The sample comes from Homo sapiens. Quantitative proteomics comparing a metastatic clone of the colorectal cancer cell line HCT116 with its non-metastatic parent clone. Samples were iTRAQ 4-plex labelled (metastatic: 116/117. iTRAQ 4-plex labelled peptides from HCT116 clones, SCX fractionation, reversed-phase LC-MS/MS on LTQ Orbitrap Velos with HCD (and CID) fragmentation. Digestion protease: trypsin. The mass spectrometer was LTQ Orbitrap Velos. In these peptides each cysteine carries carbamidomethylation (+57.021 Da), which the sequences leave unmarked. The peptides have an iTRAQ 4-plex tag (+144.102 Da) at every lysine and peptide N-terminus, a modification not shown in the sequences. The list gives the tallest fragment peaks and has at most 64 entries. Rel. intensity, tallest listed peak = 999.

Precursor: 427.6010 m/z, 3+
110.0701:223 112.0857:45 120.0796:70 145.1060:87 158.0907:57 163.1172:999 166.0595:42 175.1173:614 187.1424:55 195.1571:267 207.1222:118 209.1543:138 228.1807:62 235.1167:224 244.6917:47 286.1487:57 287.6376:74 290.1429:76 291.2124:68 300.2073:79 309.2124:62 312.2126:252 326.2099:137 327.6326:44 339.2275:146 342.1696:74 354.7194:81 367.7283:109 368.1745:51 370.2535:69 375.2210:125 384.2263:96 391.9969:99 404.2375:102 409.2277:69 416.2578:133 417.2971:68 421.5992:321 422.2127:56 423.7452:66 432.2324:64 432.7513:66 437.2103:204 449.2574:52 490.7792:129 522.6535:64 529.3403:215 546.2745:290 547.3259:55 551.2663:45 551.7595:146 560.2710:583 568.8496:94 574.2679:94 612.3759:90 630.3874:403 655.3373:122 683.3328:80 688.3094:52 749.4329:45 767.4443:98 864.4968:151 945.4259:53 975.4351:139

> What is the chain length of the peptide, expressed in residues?
Residue count: 8.

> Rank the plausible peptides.
KPHTLLQR
P(correct): 90%

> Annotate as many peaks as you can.
- 110.0701: H immonium
- 112.0857: R-NH3 immonium
- 158.0907: y1-NH3
- 175.1173: y1
- 209.1543: b1 2+
- 286.1487: y2-NH3
- 326.2099: b3 2+
- 367.7283: b4-H2O 2+
- 375.2210: y6-H2O 2+
- 384.2263: y6 2+
- 416.2578: y3
- 421.5992: p-H2O 3+
- 423.7452: y7-H2O 2+
- 432.7513: y7 2+
- 529.3403: y4
- 612.3759: y5-H2O
- 630.3874: y5
- 749.4329: y6-H2O
- 767.4443: y6
- 864.4968: y7

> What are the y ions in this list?
y1, y3, y4, y5, y6 and y7.

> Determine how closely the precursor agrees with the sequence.
By calculation the m/z is 427.6062, which means an error of -12.2 ppm.

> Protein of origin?
GMP synthase [glutamine-hydrolyzing] (GMPS, P49915), residues 478 to 485.